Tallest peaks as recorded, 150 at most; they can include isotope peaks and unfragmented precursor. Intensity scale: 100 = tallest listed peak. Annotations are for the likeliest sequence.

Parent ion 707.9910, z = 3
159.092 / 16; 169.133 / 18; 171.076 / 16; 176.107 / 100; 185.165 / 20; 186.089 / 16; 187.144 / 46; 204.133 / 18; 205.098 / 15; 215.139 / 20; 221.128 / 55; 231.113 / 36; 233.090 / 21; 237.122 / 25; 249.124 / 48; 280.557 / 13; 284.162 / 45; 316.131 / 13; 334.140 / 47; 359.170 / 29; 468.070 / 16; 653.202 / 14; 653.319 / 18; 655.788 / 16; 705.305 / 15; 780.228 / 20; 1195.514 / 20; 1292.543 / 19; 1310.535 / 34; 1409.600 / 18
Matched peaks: 221.128: a2 | 249.124: b2 | 231.113: b2-H2O | 1310.535: y12 | 1195.514: y11 | 1292.543: y12-H2O | 653.319: y6 | 1409.600: y13 | 204.133: y2 | 159.092: Imm-W | 705.305: y13++
Best match: FTYSTLVDGC[Carbamidomethyl]TSHTGTW[Trp->Kynurenin]GK - very low

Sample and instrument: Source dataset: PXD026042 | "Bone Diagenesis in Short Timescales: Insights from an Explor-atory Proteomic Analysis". The sample analysed here came from Rattus rattus. The digest was prepared with trypsin. Instrument of acquisition: Q Exactive HF.